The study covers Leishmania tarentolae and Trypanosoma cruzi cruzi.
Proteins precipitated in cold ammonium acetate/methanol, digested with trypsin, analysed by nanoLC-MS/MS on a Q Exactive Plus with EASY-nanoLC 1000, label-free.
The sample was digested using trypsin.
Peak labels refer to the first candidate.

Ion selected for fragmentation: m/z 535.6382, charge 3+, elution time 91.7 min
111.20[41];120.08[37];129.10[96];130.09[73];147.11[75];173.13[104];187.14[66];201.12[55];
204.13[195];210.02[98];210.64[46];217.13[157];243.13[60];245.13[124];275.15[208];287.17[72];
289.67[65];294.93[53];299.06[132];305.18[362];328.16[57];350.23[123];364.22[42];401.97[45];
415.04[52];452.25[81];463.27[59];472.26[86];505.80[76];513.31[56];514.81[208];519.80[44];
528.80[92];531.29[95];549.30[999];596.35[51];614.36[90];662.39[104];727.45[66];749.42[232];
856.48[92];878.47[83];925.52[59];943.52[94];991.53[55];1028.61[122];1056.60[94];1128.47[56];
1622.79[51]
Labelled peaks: 120.08 (Imm-F); 129.10 (y1-18); 130.09 (y1-17); 147.11 (y1); 201.12 (a2); 204.13 (y2); 217.13 (int. PF-28); 243.13 (int. LE); 245.13 (int. PF); 275.15 (y5(2+)); 287.17 (y3-18); 305.18 (y3); 364.22 (b6(2+)); 452.25 (y4); 472.26 (b8(2+)); 513.31 (b4); 519.80 (b9-18(2+)); 528.80 (b9(2+)); 531.29 (y5-18); 549.30 (y5); 596.35 (b5-18); 614.36 (b5); 662.39 (y6); 727.45 (b6); 749.42 (y7); 856.48 (b7); 878.47 (y8); 925.52 (b8-18); 943.52 (b8); 991.53 (y9); 1028.61 (a9); 1056.60 (b9)
Best hit: LDRKTLESLPFTGK 99%
Modified residues: none; Molecular formula: C72H121N19O22; Theoretical neutral mass: 1603.8934 Da; Bonds covered: 10 of 13; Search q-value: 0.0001; Neutral mass: 1603.893 Da; Residues the ladder does not order: L1-K4